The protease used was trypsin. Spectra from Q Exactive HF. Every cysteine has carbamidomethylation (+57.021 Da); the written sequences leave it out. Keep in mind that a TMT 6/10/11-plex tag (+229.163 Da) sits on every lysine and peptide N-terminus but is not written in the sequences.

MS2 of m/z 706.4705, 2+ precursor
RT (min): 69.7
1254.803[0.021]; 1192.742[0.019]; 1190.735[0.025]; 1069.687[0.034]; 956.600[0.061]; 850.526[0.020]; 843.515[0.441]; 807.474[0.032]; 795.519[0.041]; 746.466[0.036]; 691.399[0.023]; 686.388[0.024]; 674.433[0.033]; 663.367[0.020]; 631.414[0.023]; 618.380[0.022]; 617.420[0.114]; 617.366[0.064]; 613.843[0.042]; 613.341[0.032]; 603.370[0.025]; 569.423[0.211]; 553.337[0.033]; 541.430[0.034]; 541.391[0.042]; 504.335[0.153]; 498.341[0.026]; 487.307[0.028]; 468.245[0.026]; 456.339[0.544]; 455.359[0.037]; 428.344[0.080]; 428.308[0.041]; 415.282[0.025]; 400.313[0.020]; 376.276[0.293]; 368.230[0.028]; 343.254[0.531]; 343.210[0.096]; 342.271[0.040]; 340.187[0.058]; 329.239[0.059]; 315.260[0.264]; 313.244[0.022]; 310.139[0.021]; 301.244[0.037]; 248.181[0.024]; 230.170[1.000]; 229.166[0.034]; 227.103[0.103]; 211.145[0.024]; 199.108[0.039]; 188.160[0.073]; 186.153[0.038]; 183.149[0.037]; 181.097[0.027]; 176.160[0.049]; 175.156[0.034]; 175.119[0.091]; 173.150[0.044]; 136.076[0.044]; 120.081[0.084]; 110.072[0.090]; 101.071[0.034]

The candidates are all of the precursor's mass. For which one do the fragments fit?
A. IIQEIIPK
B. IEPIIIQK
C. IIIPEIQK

Candidate C: IIIPEIQK. b and y ions that find a matching peak: 5 for A, 6 for B and 11 for C.

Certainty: 99%
Annotation:
101.071: immonium Q
183.149: int(IP-CO)
199.108: int(PE-CO)
211.145: int(IP)
227.103: int(PE)
230.170: whole tag
315.260: a1
340.187: int(IPE)
343.254: b1
376.276: y1
428.344: a2
456.339: b2
468.245: int(PEIQ)
487.307: y2-NH3
504.335: y2
541.430: a3
569.423: b3
617.420: y3
746.466: y4
795.519: b5
843.515: y5
956.600: y6
1069.687: y7